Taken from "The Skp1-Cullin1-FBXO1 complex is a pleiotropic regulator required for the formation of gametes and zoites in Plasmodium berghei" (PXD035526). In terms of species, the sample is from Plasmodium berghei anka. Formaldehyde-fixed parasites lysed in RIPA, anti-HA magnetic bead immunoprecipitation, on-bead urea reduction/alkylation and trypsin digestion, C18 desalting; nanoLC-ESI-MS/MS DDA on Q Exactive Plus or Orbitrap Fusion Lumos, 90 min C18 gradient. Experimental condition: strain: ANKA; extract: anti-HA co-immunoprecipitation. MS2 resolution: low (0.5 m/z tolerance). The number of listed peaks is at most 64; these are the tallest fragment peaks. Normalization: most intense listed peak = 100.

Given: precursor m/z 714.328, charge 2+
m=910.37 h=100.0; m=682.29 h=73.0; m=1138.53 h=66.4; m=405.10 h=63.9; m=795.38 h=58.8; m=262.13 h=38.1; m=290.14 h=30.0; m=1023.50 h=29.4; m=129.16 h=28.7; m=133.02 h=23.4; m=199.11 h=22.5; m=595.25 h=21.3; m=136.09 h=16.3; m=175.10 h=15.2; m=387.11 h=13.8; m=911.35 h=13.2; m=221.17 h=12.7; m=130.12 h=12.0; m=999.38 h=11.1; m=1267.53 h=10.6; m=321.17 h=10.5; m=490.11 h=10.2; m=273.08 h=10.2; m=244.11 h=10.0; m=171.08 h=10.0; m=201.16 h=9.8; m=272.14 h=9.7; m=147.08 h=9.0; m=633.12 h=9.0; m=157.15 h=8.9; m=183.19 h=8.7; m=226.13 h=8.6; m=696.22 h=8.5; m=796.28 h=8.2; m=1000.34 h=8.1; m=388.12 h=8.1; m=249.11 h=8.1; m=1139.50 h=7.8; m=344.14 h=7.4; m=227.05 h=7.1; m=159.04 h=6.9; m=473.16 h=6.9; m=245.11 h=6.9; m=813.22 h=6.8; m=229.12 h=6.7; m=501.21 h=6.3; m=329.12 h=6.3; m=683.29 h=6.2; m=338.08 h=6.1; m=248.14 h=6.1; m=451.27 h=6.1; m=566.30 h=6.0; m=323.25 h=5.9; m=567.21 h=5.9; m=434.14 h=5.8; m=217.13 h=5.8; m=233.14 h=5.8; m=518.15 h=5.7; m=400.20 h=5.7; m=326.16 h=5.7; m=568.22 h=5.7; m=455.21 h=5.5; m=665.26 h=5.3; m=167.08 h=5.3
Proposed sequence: C(+57.02)EDIDISGSLYR
P(correct): 99%
Elemental formula: C59H94N16O23S | Matched intensity: 68% | Backbone bonds with an ion: 10 of 11 | Precursor neutral mass: 1426.641 Da | Residues the ladder does not order: G8-S9
Fragment assignments: a1 = 133.02 | immonium Y = 136.09 | y1-H2O = 157.15 | y1 = 175.10 | a2 = 262.13 | b2-H2O = 272.14 | b2 = 290.14 | y2-NH3 = 321.17 | y2 = 338.08 | b3-H2O = 387.11 | b3 = 405.10 | y3-NH3 = 434.14 | y3 = 451.27 | a4 = 490.11 | b4 = 518.15 | y5 = 595.25 | b5 = 633.12 | y6-NH3 = 665.26 | y6 = 682.29 | y6 isotope = 683.29 | y7 = 795.38 | y7 isotope = 796.28 | y8 = 910.37 | y8 isotope = 911.35 | y9 = 1023.50 | y10 = 1138.53 | y10 isotope = 1139.50 | y11 = 1267.53